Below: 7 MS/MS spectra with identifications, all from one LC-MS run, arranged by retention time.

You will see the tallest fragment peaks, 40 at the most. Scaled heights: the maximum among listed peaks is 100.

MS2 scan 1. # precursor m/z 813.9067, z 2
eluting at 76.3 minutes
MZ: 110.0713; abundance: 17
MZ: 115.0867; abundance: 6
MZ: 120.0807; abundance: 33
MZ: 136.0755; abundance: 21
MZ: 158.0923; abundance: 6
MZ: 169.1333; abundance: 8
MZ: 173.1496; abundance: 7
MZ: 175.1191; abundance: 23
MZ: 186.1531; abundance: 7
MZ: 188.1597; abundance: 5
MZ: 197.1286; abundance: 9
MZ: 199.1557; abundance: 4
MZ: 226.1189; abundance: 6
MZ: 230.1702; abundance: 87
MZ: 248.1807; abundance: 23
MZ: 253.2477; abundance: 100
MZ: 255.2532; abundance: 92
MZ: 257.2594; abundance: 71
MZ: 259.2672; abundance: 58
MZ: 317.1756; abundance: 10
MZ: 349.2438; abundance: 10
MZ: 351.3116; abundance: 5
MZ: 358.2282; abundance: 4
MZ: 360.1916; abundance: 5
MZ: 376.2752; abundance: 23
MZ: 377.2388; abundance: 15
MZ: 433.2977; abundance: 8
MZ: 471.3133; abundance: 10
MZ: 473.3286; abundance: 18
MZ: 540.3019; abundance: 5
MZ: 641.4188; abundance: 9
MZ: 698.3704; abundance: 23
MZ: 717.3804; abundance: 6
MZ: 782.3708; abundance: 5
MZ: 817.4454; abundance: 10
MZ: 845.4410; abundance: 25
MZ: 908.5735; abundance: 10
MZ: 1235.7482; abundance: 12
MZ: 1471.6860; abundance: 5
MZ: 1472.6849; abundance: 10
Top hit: [+229.1629]-FYTGFPVYC[+45.9877]VR 0.90
Precursor neutral mass: 1625.799 Da
Peak labels:
MZ: 110.0713; abundance: 17; assignment: ?
MZ: 115.0867; abundance: 6; assignment: ?
MZ: 120.0807; abundance: 33; assignment: immonium F
MZ: 136.0755; abundance: 21; assignment: immonium Y
MZ: 158.0923; abundance: 6; assignment: y1-NH3+
MZ: 169.1333; abundance: 8; assignment: ?
MZ: 173.1496; abundance: 7; assignment: ?
MZ: 175.1191; abundance: 23; assignment: y1+
MZ: 186.1531; abundance: 7; assignment: ?
MZ: 188.1597; abundance: 5; assignment: ?
MZ: 197.1286; abundance: 9; assignment: ?
MZ: 199.1557; abundance: 4; assignment: ?
MZ: 226.1189; abundance: 6; assignment: ?
MZ: 230.1702; abundance: 87; assignment: tag ion
MZ: 248.1807; abundance: 23; assignment: ?
MZ: 253.2477; abundance: 100; assignment: ?
MZ: 255.2532; abundance: 92; assignment: ?
MZ: 257.2594; abundance: 71; assignment: ?
MZ: 259.2672; abundance: 58; assignment: ?
MZ: 317.1756; abundance: 10; assignment: ?
MZ: 349.2438; abundance: 10; assignment: a1+
MZ: 351.3116; abundance: 5; assignment: ?
MZ: 358.2282; abundance: 4; assignment: ?
MZ: 360.1916; abundance: 5; assignment: int(PVY)
MZ: 376.2752; abundance: 23; assignment: ?
MZ: 377.2388; abundance: 15; assignment: b1+
MZ: 433.2977; abundance: 8; assignment: ?
MZ: 471.3133; abundance: 10; assignment: ?
MZ: 473.3286; abundance: 18; assignment: ?
MZ: 540.3019; abundance: 5; assignment: b2+
MZ: 641.4188; abundance: 9; assignment: ?
MZ: 698.3704; abundance: 23; assignment: b4+
MZ: 717.3804; abundance: 6; assignment: ?
MZ: 782.3708; abundance: 5; assignment: y6+
MZ: 817.4454; abundance: 10; assignment: a5+
MZ: 845.4410; abundance: 25; assignment: b5+
MZ: 908.5735; abundance: 10; assignment: ?
MZ: 1235.7482; abundance: 12; assignment: ?
MZ: 1471.6860; abundance: 5; assignment: ?
MZ: 1472.6849; abundance: 10; assignment: ?

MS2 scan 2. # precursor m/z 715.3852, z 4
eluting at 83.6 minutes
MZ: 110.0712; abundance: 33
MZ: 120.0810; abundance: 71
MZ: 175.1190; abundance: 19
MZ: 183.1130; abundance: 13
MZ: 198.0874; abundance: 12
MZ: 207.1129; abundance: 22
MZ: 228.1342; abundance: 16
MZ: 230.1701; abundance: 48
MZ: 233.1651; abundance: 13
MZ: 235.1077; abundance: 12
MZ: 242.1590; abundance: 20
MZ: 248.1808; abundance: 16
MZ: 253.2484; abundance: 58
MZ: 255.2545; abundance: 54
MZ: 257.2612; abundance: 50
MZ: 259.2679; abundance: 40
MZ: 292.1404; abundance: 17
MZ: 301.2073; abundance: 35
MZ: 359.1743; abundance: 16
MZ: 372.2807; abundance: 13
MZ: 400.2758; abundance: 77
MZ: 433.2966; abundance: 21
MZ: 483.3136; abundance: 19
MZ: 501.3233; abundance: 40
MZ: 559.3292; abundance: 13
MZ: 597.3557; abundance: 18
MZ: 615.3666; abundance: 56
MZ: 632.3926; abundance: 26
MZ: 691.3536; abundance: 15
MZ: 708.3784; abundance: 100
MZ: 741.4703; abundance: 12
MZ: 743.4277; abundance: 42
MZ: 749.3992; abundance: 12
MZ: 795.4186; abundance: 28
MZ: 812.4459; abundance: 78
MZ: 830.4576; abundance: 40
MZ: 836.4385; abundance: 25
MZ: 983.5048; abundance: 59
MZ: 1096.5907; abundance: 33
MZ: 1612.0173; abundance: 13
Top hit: (tmt)-AVTNQSLQVSFLNMLFQPGHIER 0.99
Calculated monoisotopic mass: 2857.5112 Da | Cleavages seen: 11 of 22 | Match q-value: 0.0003 | Precursor neutral mass: 2857.512 Da
Peak labels:
MZ: 110.0712; abundance: 33; assignment: immonium H
MZ: 120.0810; abundance: 71; assignment: immonium F
MZ: 175.1190; abundance: 19; assignment: y1+
MZ: 183.1130; abundance: 13; assignment: ?
MZ: 198.0874; abundance: 12; assignment: ?
MZ: 207.1129; abundance: 22; assignment: int(SF-CO)
MZ: 228.1342; abundance: 16; assignment: int(QV)
MZ: 230.1701; abundance: 48; assignment: tag ion
MZ: 233.1651; abundance: 13; assignment: ?
MZ: 235.1077; abundance: 12; assignment: int(SF)
MZ: 242.1590; abundance: 20; assignment: ?
MZ: 248.1808; abundance: 16; assignment: ?
MZ: 253.2484; abundance: 58; assignment: ?
MZ: 255.2545; abundance: 54; assignment: ?
MZ: 257.2612; abundance: 50; assignment: ?
MZ: 259.2679; abundance: 40; assignment: ?
MZ: 292.1404; abundance: 17; assignment: int(PGH)
MZ: 301.2073; abundance: 35; assignment: b1+
MZ: 359.1743; abundance: 16; assignment: int(LNM)
MZ: 372.2807; abundance: 13; assignment: a2+
MZ: 400.2758; abundance: 77; assignment: b2+
MZ: 433.2966; abundance: 21; assignment: ?
MZ: 483.3136; abundance: 19; assignment: b3-H2O+
MZ: 501.3233; abundance: 40; assignment: b3+
MZ: 559.3292; abundance: 13; assignment: ?
MZ: 597.3557; abundance: 18; assignment: b4-H2O+
MZ: 615.3666; abundance: 56; assignment: b4+
MZ: 632.3926; abundance: 26; assignment: ?
MZ: 691.3536; abundance: 15; assignment: y6-NH3+
MZ: 708.3784; abundance: 100; assignment: y6+
MZ: 741.4703; abundance: 12; assignment: ?
MZ: 743.4277; abundance: 42; assignment: b5+
MZ: 749.3992; abundance: 12; assignment: ?
MZ: 795.4186; abundance: 28; assignment: ?
MZ: 812.4459; abundance: 78; assignment: b6-H2O+
MZ: 830.4576; abundance: 40; assignment: b6+
MZ: 836.4385; abundance: 25; assignment: y7+
MZ: 983.5048; abundance: 59; assignment: y8+
MZ: 1096.5907; abundance: 33; assignment: y9+
MZ: 1612.0173; abundance: 13; assignment: ?

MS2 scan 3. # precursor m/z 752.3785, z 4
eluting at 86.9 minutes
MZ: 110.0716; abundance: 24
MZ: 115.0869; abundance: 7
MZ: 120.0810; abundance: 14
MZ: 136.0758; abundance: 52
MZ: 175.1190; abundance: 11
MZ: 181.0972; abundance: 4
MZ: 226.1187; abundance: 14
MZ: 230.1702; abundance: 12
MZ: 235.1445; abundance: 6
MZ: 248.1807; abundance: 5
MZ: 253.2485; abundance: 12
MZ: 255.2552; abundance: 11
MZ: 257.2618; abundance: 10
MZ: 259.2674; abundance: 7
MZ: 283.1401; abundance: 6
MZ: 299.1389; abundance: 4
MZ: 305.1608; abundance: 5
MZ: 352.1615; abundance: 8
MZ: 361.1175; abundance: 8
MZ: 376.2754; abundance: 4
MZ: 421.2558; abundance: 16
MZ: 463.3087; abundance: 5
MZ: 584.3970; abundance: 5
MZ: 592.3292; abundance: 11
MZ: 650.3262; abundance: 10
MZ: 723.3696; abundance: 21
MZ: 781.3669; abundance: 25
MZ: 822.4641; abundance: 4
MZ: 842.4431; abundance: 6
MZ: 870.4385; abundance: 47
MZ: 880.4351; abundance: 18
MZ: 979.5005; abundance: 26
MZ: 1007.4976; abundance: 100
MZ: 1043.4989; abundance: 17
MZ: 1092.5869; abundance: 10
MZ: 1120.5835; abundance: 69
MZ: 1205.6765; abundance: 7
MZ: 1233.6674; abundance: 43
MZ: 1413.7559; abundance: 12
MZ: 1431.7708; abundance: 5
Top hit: (tmt)-FSQMFHLIPTPQGSYYVMNDVFR 0.99
Calculated monoisotopic mass: 3005.4771 Da | Cleavages seen: 13 of 22 | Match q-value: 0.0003 | Precursor neutral mass: 3005.485 Da
Peak labels:
MZ: 110.0716; abundance: 24; assignment: immonium H
MZ: 115.0869; abundance: 7; assignment: ?
MZ: 120.0810; abundance: 14; assignment: immonium F
MZ: 136.0758; abundance: 52; assignment: immonium Y
MZ: 175.1190; abundance: 11; assignment: y1+
MZ: 181.0972; abundance: 4; assignment: ?
MZ: 226.1187; abundance: 14; assignment: int(PQ)
MZ: 230.1702; abundance: 12; assignment: tag ion
MZ: 235.1445; abundance: 6; assignment: ?
MZ: 248.1807; abundance: 5; assignment: ?
MZ: 253.2485; abundance: 12; assignment: ?
MZ: 255.2552; abundance: 11; assignment: ?
MZ: 257.2618; abundance: 10; assignment: ?
MZ: 259.2674; abundance: 7; assignment: ?
MZ: 283.1401; abundance: 6; assignment: int(PQG)
MZ: 299.1389; abundance: 4; assignment: ?
MZ: 305.1608; abundance: 5; assignment: y2-NH3+
MZ: 352.1615; abundance: 8; assignment: ?
MZ: 361.1175; abundance: 8; assignment: int(MND)
MZ: 376.2754; abundance: 4; assignment: ?
MZ: 421.2558; abundance: 16; assignment: y3+
MZ: 463.3087; abundance: 5; assignment: ?
MZ: 584.3970; abundance: 5; assignment: ?
MZ: 592.3292; abundance: 11; assignment: b3+
MZ: 650.3262; abundance: 10; assignment: y5+
MZ: 723.3696; abundance: 21; assignment: b4+
MZ: 781.3669; abundance: 25; assignment: y6+
MZ: 822.4641; abundance: 4; assignment: ?
MZ: 842.4431; abundance: 6; assignment: a5+
MZ: 870.4385; abundance: 47; assignment: b5+
MZ: 880.4351; abundance: 18; assignment: y7+
MZ: 979.5005; abundance: 26; assignment: a6+
MZ: 1007.4976; abundance: 100; assignment: b6+
MZ: 1043.4989; abundance: 17; assignment: y8+
MZ: 1092.5869; abundance: 10; assignment: a7+
MZ: 1120.5835; abundance: 69; assignment: b7+
MZ: 1205.6765; abundance: 7; assignment: a8+
MZ: 1233.6674; abundance: 43; assignment: b8+
MZ: 1413.7559; abundance: 12; assignment: b10-H2O+
MZ: 1431.7708; abundance: 5; assignment: b10+

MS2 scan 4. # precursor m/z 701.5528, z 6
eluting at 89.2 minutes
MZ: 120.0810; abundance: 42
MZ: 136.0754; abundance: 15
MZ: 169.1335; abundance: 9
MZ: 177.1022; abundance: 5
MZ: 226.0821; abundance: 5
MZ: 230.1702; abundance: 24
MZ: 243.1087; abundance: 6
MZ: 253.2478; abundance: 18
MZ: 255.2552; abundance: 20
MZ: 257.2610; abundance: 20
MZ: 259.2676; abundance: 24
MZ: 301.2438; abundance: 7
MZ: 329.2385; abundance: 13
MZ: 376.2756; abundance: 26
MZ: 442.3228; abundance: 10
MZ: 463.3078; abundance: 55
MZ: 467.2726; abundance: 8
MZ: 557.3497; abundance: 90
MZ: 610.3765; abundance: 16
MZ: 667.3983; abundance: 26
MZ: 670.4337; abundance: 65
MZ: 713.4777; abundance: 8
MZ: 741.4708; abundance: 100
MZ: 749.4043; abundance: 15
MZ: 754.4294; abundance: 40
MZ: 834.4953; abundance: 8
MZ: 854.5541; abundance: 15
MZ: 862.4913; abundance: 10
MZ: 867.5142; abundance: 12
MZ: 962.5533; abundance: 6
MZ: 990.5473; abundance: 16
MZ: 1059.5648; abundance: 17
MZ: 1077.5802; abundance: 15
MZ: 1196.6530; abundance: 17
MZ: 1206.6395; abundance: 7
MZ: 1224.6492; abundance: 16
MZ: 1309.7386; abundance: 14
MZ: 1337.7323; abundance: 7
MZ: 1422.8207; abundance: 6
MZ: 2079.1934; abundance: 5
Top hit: (tmt)-VLDLAIPVNRPGQLQSFLLSGNQNQQNYLSGFSK(tmt) 0.90
Calculated monoisotopic mass: 4203.2846 Da | Cleavages seen: 12 of 33 | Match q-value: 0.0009 | Precursor neutral mass: 4203.273 Da
Peak labels:
MZ: 120.0810; abundance: 42; assignment: immonium F
MZ: 136.0754; abundance: 15; assignment: immonium Y
MZ: 169.1335; abundance: 9; assignment: ?
MZ: 177.1022; abundance: 5; assignment: ?
MZ: 226.0821; abundance: 5; assignment: ?
MZ: 230.1702; abundance: 24; assignment: tag ion
MZ: 243.1087; abundance: 6; assignment: int(NQ)
MZ: 253.2478; abundance: 18; assignment: ?
MZ: 255.2552; abundance: 20; assignment: ?
MZ: 257.2610; abundance: 20; assignment: ?
MZ: 259.2676; abundance: 24; assignment: ?
MZ: 301.2438; abundance: 7; assignment: a1+
MZ: 329.2385; abundance: 13; assignment: b1+
MZ: 376.2756; abundance: 26; assignment: y1+
MZ: 442.3228; abundance: 10; assignment: b2+
MZ: 463.3078; abundance: 55; assignment: y2+
MZ: 467.2726; abundance: 8; assignment: int(PVNR)
MZ: 557.3497; abundance: 90; assignment: b3+
MZ: 610.3765; abundance: 16; assignment: y3+
MZ: 667.3983; abundance: 26; assignment: y4+
MZ: 670.4337; abundance: 65; assignment: b4+
MZ: 713.4777; abundance: 8; assignment: a5+
MZ: 741.4708; abundance: 100; assignment: b5+
MZ: 749.4043; abundance: 15; assignment: ?
MZ: 754.4294; abundance: 40; assignment: y5+
MZ: 834.4953; abundance: 8; assignment: ?
MZ: 854.5541; abundance: 15; assignment: b6+
MZ: 862.4913; abundance: 10; assignment: ?
MZ: 867.5142; abundance: 12; assignment: y6+
MZ: 962.5533; abundance: 6; assignment: ?
MZ: 990.5473; abundance: 16; assignment: ?
MZ: 1059.5648; abundance: 17; assignment: ?
MZ: 1077.5802; abundance: 15; assignment: ?
MZ: 1196.6530; abundance: 17; assignment: ?
MZ: 1206.6395; abundance: 7; assignment: ?
MZ: 1224.6492; abundance: 16; assignment: ?
MZ: 1309.7386; abundance: 14; assignment: ?
MZ: 1337.7323; abundance: 7; assignment: ?
MZ: 1422.8207; abundance: 6; assignment: ?
MZ: 2079.1934; abundance: 5; assignment: ?

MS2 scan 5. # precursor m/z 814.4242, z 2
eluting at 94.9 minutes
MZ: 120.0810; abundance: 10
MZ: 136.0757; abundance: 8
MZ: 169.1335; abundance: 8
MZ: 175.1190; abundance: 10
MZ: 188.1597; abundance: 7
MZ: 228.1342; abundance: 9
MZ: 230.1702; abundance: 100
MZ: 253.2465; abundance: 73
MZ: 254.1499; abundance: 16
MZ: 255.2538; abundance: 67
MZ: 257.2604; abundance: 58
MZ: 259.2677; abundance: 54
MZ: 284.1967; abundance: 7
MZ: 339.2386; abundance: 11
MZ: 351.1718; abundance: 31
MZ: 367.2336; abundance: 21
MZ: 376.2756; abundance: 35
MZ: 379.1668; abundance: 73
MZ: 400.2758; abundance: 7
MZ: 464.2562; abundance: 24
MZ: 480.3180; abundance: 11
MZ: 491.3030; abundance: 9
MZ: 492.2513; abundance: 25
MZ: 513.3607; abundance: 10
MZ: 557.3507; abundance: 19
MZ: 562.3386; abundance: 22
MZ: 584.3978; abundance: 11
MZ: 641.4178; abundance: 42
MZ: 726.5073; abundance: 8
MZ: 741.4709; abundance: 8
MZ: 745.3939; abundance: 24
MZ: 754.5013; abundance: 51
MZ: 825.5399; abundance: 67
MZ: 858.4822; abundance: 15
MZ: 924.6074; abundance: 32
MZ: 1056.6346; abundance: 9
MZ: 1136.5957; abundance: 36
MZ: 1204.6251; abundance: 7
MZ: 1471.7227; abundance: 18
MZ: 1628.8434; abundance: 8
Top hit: [+229.1629]-C[+45.9877]IPVGLLIGYC[+45.9877]R 0.90
Precursor neutral mass: 1626.834 Da
Peak labels:
MZ: 120.0810; abundance: 10; assignment: ?
MZ: 136.0757; abundance: 8; assignment: immonium Y
MZ: 169.1335; abundance: 8; assignment: ?
MZ: 175.1190; abundance: 10; assignment: y1+
MZ: 188.1597; abundance: 7; assignment: ?
MZ: 228.1342; abundance: 9; assignment: ?
MZ: 230.1702; abundance: 100; assignment: tag ion
MZ: 253.2465; abundance: 73; assignment: ?
MZ: 254.1499; abundance: 16; assignment: int(PVG)
MZ: 255.2538; abundance: 67; assignment: ?
MZ: 257.2604; abundance: 58; assignment: ?
MZ: 259.2677; abundance: 54; assignment: ?
MZ: 284.1967; abundance: 7; assignment: int(GLL)
MZ: 339.2386; abundance: 11; assignment: ?
MZ: 351.1718; abundance: 31; assignment: a1+
MZ: 367.2336; abundance: 21; assignment: int(IPVG)
MZ: 376.2756; abundance: 35; assignment: ?
MZ: 379.1668; abundance: 73; assignment: b1+
MZ: 400.2758; abundance: 7; assignment: ?
MZ: 464.2562; abundance: 24; assignment: a2+
MZ: 480.3180; abundance: 11; assignment: int(PVGLL)
MZ: 491.3030; abundance: 9; assignment: ?
MZ: 492.2513; abundance: 25; assignment: b2+
MZ: 513.3607; abundance: 10; assignment: ?
MZ: 557.3507; abundance: 19; assignment: ?
MZ: 562.3386; abundance: 22; assignment: ?
MZ: 584.3978; abundance: 11; assignment: ?
MZ: 641.4178; abundance: 42; assignment: ?
MZ: 726.5073; abundance: 8; assignment: ?
MZ: 741.4709; abundance: 8; assignment: ?
MZ: 745.3939; abundance: 24; assignment: b5+
MZ: 754.5013; abundance: 51; assignment: ?
MZ: 825.5399; abundance: 67; assignment: ?
MZ: 858.4822; abundance: 15; assignment: b6+
MZ: 924.6074; abundance: 32; assignment: ?
MZ: 1056.6346; abundance: 9; assignment: ?
MZ: 1136.5957; abundance: 36; assignment: y10+
MZ: 1204.6251; abundance: 7; assignment: ?
MZ: 1471.7227; abundance: 18; assignment: ?
MZ: 1628.8434; abundance: 8; assignment: ?
Probable second peptide in the scan: (tmt)-IGLAGLAVMGQNLALNIADK(tmt) [z=3] - y1+ 376.2756, b2+ 400.2758, y2+ 491.3030, b3+ 513.3607, y3+ 562.3386, b4+ 584.3978, b5+ 641.4178, b6+ 754.5013, b7+ 825.5399, b8+ 924.6074

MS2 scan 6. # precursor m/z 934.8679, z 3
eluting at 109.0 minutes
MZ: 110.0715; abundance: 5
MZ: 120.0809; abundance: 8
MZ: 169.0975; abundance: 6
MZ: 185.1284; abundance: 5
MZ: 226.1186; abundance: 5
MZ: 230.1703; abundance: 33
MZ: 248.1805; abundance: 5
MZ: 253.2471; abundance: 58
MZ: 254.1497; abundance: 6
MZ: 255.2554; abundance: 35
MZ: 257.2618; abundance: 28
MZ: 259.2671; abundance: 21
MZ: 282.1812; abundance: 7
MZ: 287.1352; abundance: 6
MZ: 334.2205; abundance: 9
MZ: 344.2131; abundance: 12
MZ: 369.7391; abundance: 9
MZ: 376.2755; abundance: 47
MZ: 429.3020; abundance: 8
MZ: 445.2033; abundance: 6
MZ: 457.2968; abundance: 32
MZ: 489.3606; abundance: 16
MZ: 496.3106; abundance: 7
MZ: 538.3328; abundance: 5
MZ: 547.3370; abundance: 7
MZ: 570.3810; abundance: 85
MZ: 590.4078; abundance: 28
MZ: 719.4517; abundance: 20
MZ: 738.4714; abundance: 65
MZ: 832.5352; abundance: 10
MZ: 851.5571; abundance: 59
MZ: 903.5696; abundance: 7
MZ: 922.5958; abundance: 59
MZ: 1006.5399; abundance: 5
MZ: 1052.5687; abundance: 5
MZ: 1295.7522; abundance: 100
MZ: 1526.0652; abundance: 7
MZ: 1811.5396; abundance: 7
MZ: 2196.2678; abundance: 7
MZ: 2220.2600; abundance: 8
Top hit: [+229.1629]-NIIPAIASTNAIISAAC[+45.9877]ALETLK[+229.1629] 0.90
Precursor neutral mass: 2801.582 Da
Peak labels:
MZ: 110.0715; abundance: 5; assignment: ?
MZ: 120.0809; abundance: 8; assignment: ?
MZ: 169.0975; abundance: 6; assignment: int(PA)
MZ: 185.1284; abundance: 5; assignment: int(AI)
MZ: 226.1186; abundance: 5; assignment: ?
MZ: 230.1703; abundance: 33; assignment: tag ion
MZ: 248.1805; abundance: 5; assignment: ?
MZ: 253.2471; abundance: 58; assignment: ?
MZ: 254.1497; abundance: 6; assignment: ?
MZ: 255.2554; abundance: 35; assignment: ?
MZ: 257.2618; abundance: 28; assignment: ?
MZ: 259.2671; abundance: 21; assignment: ?
MZ: 282.1812; abundance: 7; assignment: int(IPA)
MZ: 287.1352; abundance: 6; assignment: int(TNA)
MZ: 334.2205; abundance: 9; assignment: ?
MZ: 344.2131; abundance: 12; assignment: b1+
MZ: 369.7391; abundance: 9; assignment: ?
MZ: 376.2755; abundance: 47; assignment: y1+
MZ: 429.3020; abundance: 8; assignment: a2+
MZ: 445.2033; abundance: 6; assignment: ?
MZ: 457.2968; abundance: 32; assignment: b2+
MZ: 489.3606; abundance: 16; assignment: y2+
MZ: 496.3106; abundance: 7; assignment: ?
MZ: 538.3328; abundance: 5; assignment: ?
MZ: 547.3370; abundance: 7; assignment: ?
MZ: 570.3810; abundance: 85; assignment: b3+
MZ: 590.4078; abundance: 28; assignment: y3+
MZ: 719.4517; abundance: 20; assignment: y4+
MZ: 738.4714; abundance: 65; assignment: b5+
MZ: 832.5352; abundance: 10; assignment: y5+
MZ: 851.5571; abundance: 59; assignment: b6+
MZ: 903.5696; abundance: 7; assignment: y6+
MZ: 922.5958; abundance: 59; assignment: b7+
MZ: 1006.5399; abundance: 5; assignment: ?
MZ: 1052.5687; abundance: 5; assignment: y7+
MZ: 1295.7522; abundance: 100; assignment: b11+
MZ: 1526.0652; abundance: 7; assignment: ?
MZ: 1811.5396; abundance: 7; assignment: ?
MZ: 2196.2678; abundance: 7; assignment: ?
MZ: 2220.2600; abundance: 8; assignment: ?

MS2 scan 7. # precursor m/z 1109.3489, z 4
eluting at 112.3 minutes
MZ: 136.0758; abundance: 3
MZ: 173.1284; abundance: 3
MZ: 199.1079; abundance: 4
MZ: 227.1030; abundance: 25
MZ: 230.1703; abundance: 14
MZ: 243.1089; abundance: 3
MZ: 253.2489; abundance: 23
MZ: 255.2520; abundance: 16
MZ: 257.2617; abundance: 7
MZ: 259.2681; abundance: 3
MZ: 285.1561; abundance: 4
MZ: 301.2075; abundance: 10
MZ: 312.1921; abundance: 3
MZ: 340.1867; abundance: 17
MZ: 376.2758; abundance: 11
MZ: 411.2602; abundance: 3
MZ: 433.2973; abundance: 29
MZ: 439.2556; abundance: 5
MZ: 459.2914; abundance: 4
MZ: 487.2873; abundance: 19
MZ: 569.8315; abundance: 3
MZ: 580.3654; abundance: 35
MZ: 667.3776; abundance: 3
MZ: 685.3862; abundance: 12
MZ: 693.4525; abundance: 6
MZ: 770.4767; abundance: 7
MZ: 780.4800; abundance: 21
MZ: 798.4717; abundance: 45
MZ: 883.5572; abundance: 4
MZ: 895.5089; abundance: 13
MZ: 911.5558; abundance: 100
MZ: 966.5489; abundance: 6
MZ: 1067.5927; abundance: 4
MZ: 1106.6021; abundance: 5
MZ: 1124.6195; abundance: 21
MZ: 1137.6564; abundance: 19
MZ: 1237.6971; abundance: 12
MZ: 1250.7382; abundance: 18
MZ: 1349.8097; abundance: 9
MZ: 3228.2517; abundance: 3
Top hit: (tmt)-AWPTLLPELVASLQNASQANDYTSINGILGTADSIFGK(tmt) 0.90
Calculated monoisotopic mass: 4433.3524 Da | Cleavages seen: 18 of 37 | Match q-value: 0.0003 | Precursor neutral mass: 4433.366 Da
Peak labels:
MZ: 136.0758; abundance: 3; assignment: immonium Y
MZ: 173.1284; abundance: 3; assignment: ?
MZ: 199.1079; abundance: 4; assignment: int(PT)
MZ: 227.1030; abundance: 25; assignment: int(PE)
MZ: 230.1703; abundance: 14; assignment: tag ion
MZ: 243.1089; abundance: 3; assignment: int(QN)
MZ: 253.2489; abundance: 23; assignment: ?
MZ: 255.2520; abundance: 16; assignment: ?
MZ: 257.2617; abundance: 7; assignment: ?
MZ: 259.2681; abundance: 3; assignment: ?
MZ: 285.1561; abundance: 4; assignment: int(ING)
MZ: 301.2075; abundance: 10; assignment: b1+
MZ: 312.1921; abundance: 3; assignment: int(PTL)
MZ: 340.1867; abundance: 17; assignment: int(LPE)
MZ: 376.2758; abundance: 11; assignment: y1+
MZ: 411.2602; abundance: 3; assignment: ?
MZ: 433.2973; abundance: 29; assignment: y2+
MZ: 439.2556; abundance: 5; assignment: y6-H2O++
MZ: 459.2914; abundance: 4; assignment: a2+
MZ: 487.2873; abundance: 19; assignment: b2+
MZ: 569.8315; abundance: 3; assignment: ?
MZ: 580.3654; abundance: 35; assignment: y3+
MZ: 667.3776; abundance: 3; assignment: b4-H2O+
MZ: 685.3862; abundance: 12; assignment: b4+
MZ: 693.4525; abundance: 6; assignment: y4+
MZ: 770.4767; abundance: 7; assignment: a5+
MZ: 780.4800; abundance: 21; assignment: y5+
MZ: 798.4717; abundance: 45; assignment: b5+
MZ: 883.5572; abundance: 4; assignment: a6+
MZ: 895.5089; abundance: 13; assignment: y6+
MZ: 911.5558; abundance: 100; assignment: b6+
MZ: 966.5489; abundance: 6; assignment: y7+
MZ: 1067.5927; abundance: 4; assignment: y8+
MZ: 1106.6021; abundance: 5; assignment: y9-H2O+
MZ: 1124.6195; abundance: 21; assignment: y9+
MZ: 1137.6564; abundance: 19; assignment: b8+
MZ: 1237.6971; abundance: 12; assignment: y10+
MZ: 1250.7382; abundance: 18; assignment: b9+
MZ: 1349.8097; abundance: 9; assignment: b10+
MZ: 3228.2517; abundance: 3; assignment: ?

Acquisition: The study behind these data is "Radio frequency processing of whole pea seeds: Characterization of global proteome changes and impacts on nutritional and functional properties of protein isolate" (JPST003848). Sampled organism(s): Lathyrus oleraceus subsp. oleraceus. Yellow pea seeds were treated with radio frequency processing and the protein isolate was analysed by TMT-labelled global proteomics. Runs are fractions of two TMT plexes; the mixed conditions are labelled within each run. Recorded for this sample: material: seed protein isolate. The proteins were cleaved with trypsin. Acquisition instrument: Q Exactive.